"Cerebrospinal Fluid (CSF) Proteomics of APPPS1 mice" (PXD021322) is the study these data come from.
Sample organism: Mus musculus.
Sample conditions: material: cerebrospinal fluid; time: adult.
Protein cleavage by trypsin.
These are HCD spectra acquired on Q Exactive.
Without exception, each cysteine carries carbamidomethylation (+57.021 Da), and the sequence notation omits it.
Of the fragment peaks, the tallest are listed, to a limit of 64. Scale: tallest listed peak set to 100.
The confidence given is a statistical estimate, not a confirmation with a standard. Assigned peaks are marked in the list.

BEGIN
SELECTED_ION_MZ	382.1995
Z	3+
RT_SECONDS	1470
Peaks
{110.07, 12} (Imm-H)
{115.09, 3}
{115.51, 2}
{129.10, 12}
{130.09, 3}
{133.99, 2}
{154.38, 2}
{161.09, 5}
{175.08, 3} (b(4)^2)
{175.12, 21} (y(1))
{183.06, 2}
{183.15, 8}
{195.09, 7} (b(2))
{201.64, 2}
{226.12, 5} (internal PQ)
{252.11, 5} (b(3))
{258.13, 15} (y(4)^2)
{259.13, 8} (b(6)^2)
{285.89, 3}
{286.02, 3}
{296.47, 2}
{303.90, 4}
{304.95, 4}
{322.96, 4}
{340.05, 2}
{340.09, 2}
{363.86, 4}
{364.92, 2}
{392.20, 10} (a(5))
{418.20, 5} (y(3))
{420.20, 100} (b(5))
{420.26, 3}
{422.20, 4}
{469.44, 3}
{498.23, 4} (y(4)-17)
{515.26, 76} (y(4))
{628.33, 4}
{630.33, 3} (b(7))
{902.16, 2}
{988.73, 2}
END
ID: HGGPAPLPQDR
How sure: almost certain
Modified residues: none
Molecular formula: C49H77N17O15
Calculated monoisotopic mass: 1143.5785 Da
Mass error: -1.6 ppm
Bond coverage: 8 of 10
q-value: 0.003
From protein: Sortilin-related receptor (Sorl1, O88307)
Location: 36-46
Measured neutral mass: 1143.577 Da
Peptide ends: one end was not made by the enzyme
Order not shown by the fragments: H1-G2, Q9-D10